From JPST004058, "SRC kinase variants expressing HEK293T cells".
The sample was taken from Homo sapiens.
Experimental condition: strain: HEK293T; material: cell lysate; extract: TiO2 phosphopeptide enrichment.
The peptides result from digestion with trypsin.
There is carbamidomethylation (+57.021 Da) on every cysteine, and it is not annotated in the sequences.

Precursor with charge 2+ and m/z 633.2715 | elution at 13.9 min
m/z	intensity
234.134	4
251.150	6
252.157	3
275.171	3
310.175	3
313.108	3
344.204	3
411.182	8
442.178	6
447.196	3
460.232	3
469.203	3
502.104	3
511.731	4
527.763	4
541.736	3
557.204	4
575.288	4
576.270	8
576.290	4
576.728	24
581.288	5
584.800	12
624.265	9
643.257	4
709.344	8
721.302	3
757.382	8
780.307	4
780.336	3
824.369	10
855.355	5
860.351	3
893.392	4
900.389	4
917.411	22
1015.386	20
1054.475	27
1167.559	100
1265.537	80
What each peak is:
1265.537 → prec
1054.475 → y(9)-H3PO4
576.728 → y(9)++
917.411 → y(8)-H3PO4
1015.386 → y(8)
824.369 → b(7)
624.265 → prec-H2O++
757.382 → y(7)-H3PO4
411.182 → b(3)
709.344 → b(6)
251.150 → b(2)
442.178 → y(3)
581.288 → b(5)
855.355 → y(7)
557.204 → y(4)
893.392 → b(8)-H3PO4
275.171 → y(2)
447.196 → b(8)-H3PO4++
780.336 → y(6)-H2O
Sequence: IHCGLQDS(+79.97)QK
Chance of being right: 99%
Chemical formula: C48H81N16O20PS
Precursor mass error: +1.0 ppm
Intensity explained: 59%
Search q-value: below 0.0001
Organism: Homo sapiens
Precursor neutral mass: 1264.528 Da
Order not shown by the fragments: G4-L5, Q9-K10